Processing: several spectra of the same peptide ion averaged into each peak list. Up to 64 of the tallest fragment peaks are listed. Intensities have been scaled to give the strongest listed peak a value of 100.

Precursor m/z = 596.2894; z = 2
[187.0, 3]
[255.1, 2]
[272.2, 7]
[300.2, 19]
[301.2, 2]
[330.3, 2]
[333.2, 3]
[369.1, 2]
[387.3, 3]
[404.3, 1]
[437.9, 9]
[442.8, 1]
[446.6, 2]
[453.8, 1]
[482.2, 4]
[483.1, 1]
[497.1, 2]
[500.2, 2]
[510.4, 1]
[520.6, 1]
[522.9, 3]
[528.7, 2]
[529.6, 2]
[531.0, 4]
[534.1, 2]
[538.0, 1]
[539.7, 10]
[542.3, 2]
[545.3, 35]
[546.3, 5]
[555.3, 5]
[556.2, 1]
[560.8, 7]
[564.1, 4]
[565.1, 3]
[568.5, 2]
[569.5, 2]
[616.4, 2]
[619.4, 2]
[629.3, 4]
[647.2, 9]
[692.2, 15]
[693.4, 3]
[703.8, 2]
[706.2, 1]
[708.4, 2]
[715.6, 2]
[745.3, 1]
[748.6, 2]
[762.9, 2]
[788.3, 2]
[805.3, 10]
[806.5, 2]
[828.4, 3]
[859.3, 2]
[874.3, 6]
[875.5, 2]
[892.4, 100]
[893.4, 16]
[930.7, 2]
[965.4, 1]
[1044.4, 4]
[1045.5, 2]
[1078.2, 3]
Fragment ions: y3 +ADK at 333.2 | y5 +PD at 545.3 | y6 +M(ox) at 692.2 | y7 +L at 805.3 | y8 +S at 892.4 | y9 2+ +W at 539.7 | b2 +IW at 300.2 | b3 +S at 387.3 | b5 +LM(ox) at 647.2 | y8-H2O at 874.3 | y8-H2O 2+ at 437.9 | b4-H2O at 482.2 | b5-H2O at 629.3 | a2 at 272.2 | b4-H2O isotope at 483.1 | y5 isotope at 546.3 | y8 isotope at 893.4
Interpretation: IWSLM(ox)PDADK (near certain, 99%)
Mods: oxidation on M5 | Elemental formula: C53H82N12O17S | Calculated mass: 1190.5642 Da | Explained intensity: 71% | Protein match: Eukaryotic translation initiation factor 3 subunit C (nip1, O14164) | Position in protein: 772-781 | Protein's organism: Schizosaccharomyces pombe

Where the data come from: The sample was sourced from Schizosaccharomyces pombe. The technique used to fragment the peptides was CID. Fragment m/z values are accurate only to about 0.5.